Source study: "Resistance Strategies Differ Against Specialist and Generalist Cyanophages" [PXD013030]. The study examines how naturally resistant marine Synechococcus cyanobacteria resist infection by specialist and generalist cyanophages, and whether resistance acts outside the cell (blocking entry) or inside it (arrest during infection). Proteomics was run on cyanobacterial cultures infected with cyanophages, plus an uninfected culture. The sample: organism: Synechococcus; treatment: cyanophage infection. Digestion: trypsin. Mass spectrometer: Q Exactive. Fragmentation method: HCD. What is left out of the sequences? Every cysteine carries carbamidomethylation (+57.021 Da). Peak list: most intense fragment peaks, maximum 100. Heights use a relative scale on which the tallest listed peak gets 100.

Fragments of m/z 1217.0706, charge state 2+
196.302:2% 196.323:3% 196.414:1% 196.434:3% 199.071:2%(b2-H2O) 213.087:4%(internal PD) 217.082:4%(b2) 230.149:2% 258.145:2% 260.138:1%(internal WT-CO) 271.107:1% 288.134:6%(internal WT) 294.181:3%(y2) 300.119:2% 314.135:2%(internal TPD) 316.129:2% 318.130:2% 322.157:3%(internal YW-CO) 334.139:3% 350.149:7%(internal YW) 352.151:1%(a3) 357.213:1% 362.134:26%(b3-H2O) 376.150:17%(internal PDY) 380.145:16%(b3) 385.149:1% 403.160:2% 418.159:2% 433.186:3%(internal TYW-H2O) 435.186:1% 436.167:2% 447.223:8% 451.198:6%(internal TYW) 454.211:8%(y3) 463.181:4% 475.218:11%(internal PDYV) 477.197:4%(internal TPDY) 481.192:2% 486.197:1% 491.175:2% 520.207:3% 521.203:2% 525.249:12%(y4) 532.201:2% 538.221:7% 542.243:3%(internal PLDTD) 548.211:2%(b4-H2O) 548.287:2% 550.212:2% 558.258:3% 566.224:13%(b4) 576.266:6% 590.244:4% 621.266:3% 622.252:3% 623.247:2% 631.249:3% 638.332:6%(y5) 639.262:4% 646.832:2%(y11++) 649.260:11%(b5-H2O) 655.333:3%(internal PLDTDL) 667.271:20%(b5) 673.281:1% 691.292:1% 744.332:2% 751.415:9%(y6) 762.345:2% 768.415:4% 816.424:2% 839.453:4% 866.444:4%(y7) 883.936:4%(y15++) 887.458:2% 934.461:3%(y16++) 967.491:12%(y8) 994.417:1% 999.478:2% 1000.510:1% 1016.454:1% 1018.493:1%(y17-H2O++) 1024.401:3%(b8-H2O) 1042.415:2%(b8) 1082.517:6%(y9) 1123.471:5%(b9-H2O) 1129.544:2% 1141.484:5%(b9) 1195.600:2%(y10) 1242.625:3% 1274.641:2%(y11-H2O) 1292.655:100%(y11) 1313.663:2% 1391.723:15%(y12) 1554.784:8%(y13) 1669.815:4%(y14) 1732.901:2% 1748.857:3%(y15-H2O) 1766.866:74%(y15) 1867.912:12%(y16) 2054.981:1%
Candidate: DTYWTPDYVPLDTDLLACFK - 99%
Mods: only the fixed ones; Molecular formula: C113H161N23O35S; Theoretical neutral mass: 2432.1246 Da; Error: +0.8 ppm; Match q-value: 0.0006; Measured neutral mass: 2432.127 Da; Order not shown by the fragments: D1-T2, F19-K20